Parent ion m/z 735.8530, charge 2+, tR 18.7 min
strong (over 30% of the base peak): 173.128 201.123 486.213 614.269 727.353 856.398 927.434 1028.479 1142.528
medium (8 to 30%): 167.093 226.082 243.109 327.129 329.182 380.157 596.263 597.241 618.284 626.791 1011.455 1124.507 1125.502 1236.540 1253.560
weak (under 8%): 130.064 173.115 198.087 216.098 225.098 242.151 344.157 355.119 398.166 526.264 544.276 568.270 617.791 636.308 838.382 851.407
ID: SLQNTAEIQH(+57.02)C(+57.02)L
Confidence: fair, 75%
Neutral mass: 1469.691 Da
Assignments:
a2	173.128
int NT-H2O	198.087
b2	201.123
int NT	216.098
int LQ	242.151
int QN	243.109
b3	329.182
int QNT	344.157
int H(+57.02)C(+57.02)	355.119
y3	486.213
b5-H2O	526.264
b5	544.276
y4-H2O	596.263
y4-NH3	597.241
y4	614.269
y10-H2O++	626.791
y5	727.353
y6-H2O	838.382
y6	856.398
y7	927.434
y8-NH3	1011.455
y8	1028.479
y9-H2O	1124.507
y9-NH3	1125.502
y9	1142.528
y10-NH3	1253.560

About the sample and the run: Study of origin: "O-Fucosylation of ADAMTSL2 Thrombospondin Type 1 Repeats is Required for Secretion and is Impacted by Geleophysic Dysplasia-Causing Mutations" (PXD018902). The material is from Mus musculus. The sample: strain: HEK293T (expression host); material: purified recombinant ADAMTSL2-Myc-6xHis protein. enzyme=chymotrypsin. Instrument: Q Exactive, HCD.